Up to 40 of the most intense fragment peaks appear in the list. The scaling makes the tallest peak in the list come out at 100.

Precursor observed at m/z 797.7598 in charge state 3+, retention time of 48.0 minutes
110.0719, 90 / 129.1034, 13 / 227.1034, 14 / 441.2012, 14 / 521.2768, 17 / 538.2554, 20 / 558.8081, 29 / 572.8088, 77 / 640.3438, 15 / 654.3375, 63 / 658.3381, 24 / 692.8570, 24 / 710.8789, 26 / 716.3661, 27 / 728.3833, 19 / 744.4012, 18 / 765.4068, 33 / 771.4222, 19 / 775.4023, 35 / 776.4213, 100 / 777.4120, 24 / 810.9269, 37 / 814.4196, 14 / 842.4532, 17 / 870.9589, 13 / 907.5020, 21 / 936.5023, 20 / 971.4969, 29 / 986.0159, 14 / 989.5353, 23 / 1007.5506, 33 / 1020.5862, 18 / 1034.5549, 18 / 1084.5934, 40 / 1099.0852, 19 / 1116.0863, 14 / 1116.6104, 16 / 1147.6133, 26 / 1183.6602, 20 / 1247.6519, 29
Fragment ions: p-CH4SO+++ 776.4213 | H immonium 110.0719 | b11++ 572.8088 | b12++ 654.3375 | y9 1084.5934 | b15++ 810.9269 | b14++ 775.4023 | b10 1007.5506 | y20+++ 765.4068 | y10 1247.6519 | y8 971.4969 | b13++ 710.8789 | y20++ 1147.6133 | y5 658.3381 | y11++ 692.8570 | b10-H2O 989.5353 | y8-CH4SO 907.5020 | b5 538.2554 | y10-CH4SO 1183.6602 | b9 936.5023 | y6 771.4222 | y19++ 1099.0852 | y12++ 728.3833 | y9-CH4SO 1020.5862 | y18++ 1034.5549 | y7 842.4532 | y4 521.2768 | y14++ 814.4196 | int. PEVD 441.2012 | int. PE 227.1034 | y1-H2O 129.1034 | y15++ 870.9589
Ranked matches: {"PPEVDLIATAHYLEALHM(ox)QVK": "98%"}
PTMs: oxidation on M18 | Elemental formula: C108H171N27O32S | Precursor error: +11.3 ppm | Explained intensity: 86% | Backbone bonds with an ion: 15 of 20 | Protein match: Periplasmic [NiFe] hydrogenase large subunit (C3Y92_13770, A0A4V0YR16) | Neutral mass: 2390.258 Da | Specificity: one end was not made by the enzyme | Residues whose order the peaks leave open: V4-D5, A8-T9, M18-K21

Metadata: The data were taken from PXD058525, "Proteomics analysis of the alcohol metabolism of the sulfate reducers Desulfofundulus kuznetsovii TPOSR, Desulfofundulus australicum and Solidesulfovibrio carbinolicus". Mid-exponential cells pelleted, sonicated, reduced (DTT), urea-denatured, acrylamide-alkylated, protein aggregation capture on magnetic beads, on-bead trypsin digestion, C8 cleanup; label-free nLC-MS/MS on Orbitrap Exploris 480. Digestion was done with trypsin. The spectra come from Orbitrap Exploris 480, and fragmentation was by HCD.